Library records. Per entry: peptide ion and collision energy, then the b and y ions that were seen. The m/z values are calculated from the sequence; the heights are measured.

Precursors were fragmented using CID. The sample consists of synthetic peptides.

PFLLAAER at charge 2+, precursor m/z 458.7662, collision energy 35
175.1190 2.0 "y1", 245.1284 49.0 "b2"
304.1616 3.0 "y2", 358.2125 42.0 "b3"
375.1987 17.0 "y3", 446.2358 47.0 "y4"
471.2966 10.0 "b4", 542.3337 9.0 "b5"
559.3198 56.0 "y5", 613.3708 2.0 "b6"
672.4039 100.0 "y6", 742.4134 2.0 "b7"
819.4723 14.0 "y7"

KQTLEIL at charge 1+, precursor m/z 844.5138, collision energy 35
358.2085 2.0 "b3", 471.2926 2.0 "b4"
487.3126 5.0 "y4", 588.3603 1.0 "y5"
600.3351 17.0 "b5", 713.4192 100.0 "b6"
716.4189 2.0 "y6"

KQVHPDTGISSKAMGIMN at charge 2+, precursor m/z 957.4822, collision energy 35
356.2292 2.0 "b3", 493.2881 27.0 "b4"
565.2473 2.0 "y5", 590.3409 2.0 "b5"
636.2844 2.0 "y6", 639.8437 2.0 "b12 2+"
675.3622 9.0 "b13 2+", 705.3679 24.0 "b6"
711.3418 2.0 "y14 2+", 740.8824 21.0 "b14 2+"
764.3793 5.0 "y7", 769.3932 11.0 "b15 2+"
779.8713 1.0 "y15 2+", 806.4155 10.0 "b7"
825.9352 78.0 "b16 2+", 829.4055 9.0 "y16 2+"
863.4370 6.0 "b8", 891.4555 100.0 "b17 2+"
893.4348 5.0 "y17 2+", 938.4434 8.0 "y9"
976.5211 20.0 "b9", 1063.5531 5.0 "b10"
1108.5490 5.0 "y11", 1150.5851 4.0 "b11"
1209.5966 17.0 "y12", 1278.6801 13.0 "b12"
1324.6235 3.0 "y13", 1349.7172 8.0 "b13"
1421.6763 34.0 "y14", 1480.7577 4.0 "b14"
1558.7352 4.0 "y15", 1657.8036 2.0 "y16"

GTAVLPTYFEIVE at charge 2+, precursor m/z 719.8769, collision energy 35
247.1288 6.5 "y2", 329.1819 15.6 "b4"
360.2129 2.6 "y3", 442.2660 31.2 "b5"
489.2555 7.8 "y4", 539.3188 3.9 "b6"
636.3239 16.9 "y5", 640.3665 7.8 "b7"
799.3873 5.2 "y6", 803.4298 14.3 "b8"
900.4349 3.9 "y7", 950.4982 7.8 "b9"
997.4877 100.0 "y8", 1079.5408 6.5 "b10"
1110.5718 37.7 "y9", 1192.6249 24.7 "b11"
1291.6932 18.2 "b12"

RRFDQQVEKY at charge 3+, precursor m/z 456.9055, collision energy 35
182.0812 16.0 "y1", 288.1561 64.0 "b4 2+"
310.1761 7.0 "y2", 313.2095 2.0 "b2"
352.1854 2.0 "b5 2+", 416.2146 11.0 "b6 2+"
439.2187 6.0 "y3", 465.7488 15.0 "b7 2+"
530.2701 100.0 "b8 2+", 538.2871 1.0 "y4"
575.3049 11.0 "b4", 594.3176 79.0 "b9 2+"
794.4043 7.0 "y6"

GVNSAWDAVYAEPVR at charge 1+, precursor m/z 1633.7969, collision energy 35
734.3832 2.0 "y6", 833.4516 2.0 "y7"
904.4887 100.0 "y8", 1019.5156 5.0 "y9"
1205.5950 2.0 "y10", 1263.5641 2.0 "b12"
1276.6321 3.0 "y11", 1363.6641 7.0 "y12"
1477.7070 3.0 "y13"

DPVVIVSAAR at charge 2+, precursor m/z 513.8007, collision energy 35
175.1190 1.0 "y1", 213.0870 4.0 "b2"
246.1561 5.0 "y2", 312.1554 37.0 "b3"
317.1932 17.0 "y3", 404.2252 31.0 "y4"
407.7609 6.0 "y8 2+", 411.2238 56.0 "b4"
456.2873 7.0 "y9 2+", 503.2936 32.0 "y5"
524.3079 21.0 "b5", 616.3777 100.0 "y6"
623.3763 22.0 "b6", 710.4083 13.0 "b7"
715.4461 46.0 "y7", 781.4454 3.0 "b8"
814.5145 6.0 "y8", 852.4825 2.0 "b9"

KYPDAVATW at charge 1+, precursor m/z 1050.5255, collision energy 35
476.2504 2.0 "y4", 504.2453 30.0 "b4"
547.2875 5.0 "y5", 575.2824 10.0 "b5"
674.3508 51.0 "b6", 745.3879 62.0 "b7"
759.3672 96.0 "y7", 846.4356 100.0 "b8"
922.4305 43.0 "y8"